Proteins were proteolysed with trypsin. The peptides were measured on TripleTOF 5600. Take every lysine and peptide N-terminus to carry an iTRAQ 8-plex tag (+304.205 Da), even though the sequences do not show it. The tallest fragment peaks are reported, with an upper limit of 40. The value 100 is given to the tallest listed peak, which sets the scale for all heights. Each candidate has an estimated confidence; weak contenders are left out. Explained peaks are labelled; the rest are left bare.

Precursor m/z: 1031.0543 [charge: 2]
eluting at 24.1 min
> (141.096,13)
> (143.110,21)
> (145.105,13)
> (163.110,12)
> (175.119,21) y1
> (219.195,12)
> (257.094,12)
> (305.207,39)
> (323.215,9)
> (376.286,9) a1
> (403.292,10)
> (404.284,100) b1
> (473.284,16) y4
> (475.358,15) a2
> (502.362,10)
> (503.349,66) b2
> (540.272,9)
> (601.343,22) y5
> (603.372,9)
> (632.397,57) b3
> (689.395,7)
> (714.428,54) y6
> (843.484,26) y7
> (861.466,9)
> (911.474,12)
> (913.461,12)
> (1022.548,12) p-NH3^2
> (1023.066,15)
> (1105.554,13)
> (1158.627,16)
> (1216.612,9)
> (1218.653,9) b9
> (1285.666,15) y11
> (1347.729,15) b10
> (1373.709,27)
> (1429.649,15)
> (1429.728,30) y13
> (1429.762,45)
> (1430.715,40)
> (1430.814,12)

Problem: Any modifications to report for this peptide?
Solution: The answer is no.

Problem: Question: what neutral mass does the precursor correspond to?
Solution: In daltons, 2060.094, from (m/z − 1.00728) × 2.

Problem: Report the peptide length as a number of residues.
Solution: Peptide length = 16 residues.

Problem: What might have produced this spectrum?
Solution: VVEGSQNSIEIQNLAR, 0.99

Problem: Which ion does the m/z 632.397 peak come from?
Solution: What appears at m/z 632.397 is b3, namely the first 3 residues (VVE), charge 1+.

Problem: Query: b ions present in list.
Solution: b1, b2, b3, b9 and b10.

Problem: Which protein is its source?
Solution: Cysteine proteinase inhibitor (Ahy_B04g073231, A0A444ZPW8), residues 9 to 24; the same sequence is also encoded elsewhere (other genes: 2).

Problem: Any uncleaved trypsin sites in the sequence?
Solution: The peptide contains none.